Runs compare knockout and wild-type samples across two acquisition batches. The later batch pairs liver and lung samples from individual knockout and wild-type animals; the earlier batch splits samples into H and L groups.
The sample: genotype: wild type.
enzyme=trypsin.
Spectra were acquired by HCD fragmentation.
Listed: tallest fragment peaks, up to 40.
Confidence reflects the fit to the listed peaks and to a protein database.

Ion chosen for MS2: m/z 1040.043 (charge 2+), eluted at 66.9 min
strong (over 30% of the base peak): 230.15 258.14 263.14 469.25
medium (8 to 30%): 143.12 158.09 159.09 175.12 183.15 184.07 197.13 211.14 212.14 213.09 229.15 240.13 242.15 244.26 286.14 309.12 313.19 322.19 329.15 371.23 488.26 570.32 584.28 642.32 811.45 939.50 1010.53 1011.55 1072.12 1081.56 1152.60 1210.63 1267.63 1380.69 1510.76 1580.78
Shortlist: {"(+57.02)-TVIQAEIDAAAELIDFFR": "leaning, 70%"}
Precursor neutral mass: 2078.071 Da
Annotated peaks: 258.14 b2; 230.15 a2; 469.25 y3; 175.12 y1; 1152.60 y10; 1267.63 y11; 371.23 b3; 570.32 b5; 242.15 int IQ; 158.09 y1-NH3; 584.28 y4; 1081.56 y9; 1380.69 y12; 240.13 b2-H2O; 313.19 int IQA; 1580.78 y14; 1010.53 y8; 939.50 y7; 322.19 y2; 329.15 int QAE